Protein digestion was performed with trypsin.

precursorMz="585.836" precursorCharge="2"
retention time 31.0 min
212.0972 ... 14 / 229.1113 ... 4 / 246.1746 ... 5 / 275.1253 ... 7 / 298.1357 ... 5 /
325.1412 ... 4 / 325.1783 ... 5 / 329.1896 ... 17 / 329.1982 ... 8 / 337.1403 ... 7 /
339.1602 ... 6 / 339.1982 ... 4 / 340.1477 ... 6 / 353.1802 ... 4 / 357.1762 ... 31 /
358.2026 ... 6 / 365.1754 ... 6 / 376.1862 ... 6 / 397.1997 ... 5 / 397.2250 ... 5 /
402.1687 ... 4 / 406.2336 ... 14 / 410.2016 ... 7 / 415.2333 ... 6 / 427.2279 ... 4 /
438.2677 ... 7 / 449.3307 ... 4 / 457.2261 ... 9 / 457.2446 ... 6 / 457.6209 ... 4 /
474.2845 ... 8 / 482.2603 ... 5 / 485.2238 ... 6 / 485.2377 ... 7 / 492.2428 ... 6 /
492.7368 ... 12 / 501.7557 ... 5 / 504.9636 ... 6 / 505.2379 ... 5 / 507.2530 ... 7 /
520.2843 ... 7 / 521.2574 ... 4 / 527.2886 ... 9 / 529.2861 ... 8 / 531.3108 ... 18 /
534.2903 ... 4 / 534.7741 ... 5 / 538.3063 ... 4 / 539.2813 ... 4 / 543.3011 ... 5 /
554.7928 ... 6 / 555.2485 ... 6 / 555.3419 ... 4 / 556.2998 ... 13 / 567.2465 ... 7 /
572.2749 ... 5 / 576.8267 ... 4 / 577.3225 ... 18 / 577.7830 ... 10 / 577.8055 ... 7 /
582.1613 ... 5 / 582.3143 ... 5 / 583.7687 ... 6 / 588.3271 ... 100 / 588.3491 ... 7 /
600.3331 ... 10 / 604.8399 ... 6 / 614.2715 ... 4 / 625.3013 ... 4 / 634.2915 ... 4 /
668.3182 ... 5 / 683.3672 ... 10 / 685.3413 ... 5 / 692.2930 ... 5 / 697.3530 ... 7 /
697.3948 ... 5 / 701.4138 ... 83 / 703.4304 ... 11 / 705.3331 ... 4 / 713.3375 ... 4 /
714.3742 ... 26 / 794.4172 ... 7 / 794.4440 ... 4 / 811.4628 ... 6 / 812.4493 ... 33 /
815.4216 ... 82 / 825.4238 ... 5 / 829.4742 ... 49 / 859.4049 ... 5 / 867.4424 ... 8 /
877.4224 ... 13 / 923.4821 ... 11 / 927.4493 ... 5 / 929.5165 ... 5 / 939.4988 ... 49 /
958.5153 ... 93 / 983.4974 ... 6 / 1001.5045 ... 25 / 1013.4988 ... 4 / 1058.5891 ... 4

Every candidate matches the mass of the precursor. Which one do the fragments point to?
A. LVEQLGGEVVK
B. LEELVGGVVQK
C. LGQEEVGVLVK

Answer: A
The counts of b and y ions that match are 7 for A, 0 for B and 1 for C.

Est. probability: 99%
Annotated peaks: 357.1762: internal VEQ; 406.2336: y8-H2O^2; 415.2333: y8^2; 474.2845: y4; 520.2843: y10-H2O^2; 531.3108: y5; 576.8267: precursor-H2O^2; 577.3225: precursor-NH3^2; 588.3271: y6; 697.3948: b7; 701.4138: y7; 811.4628: y8-H2O; 812.4493: y8-NH3; 829.4742: y8; 958.5153: y9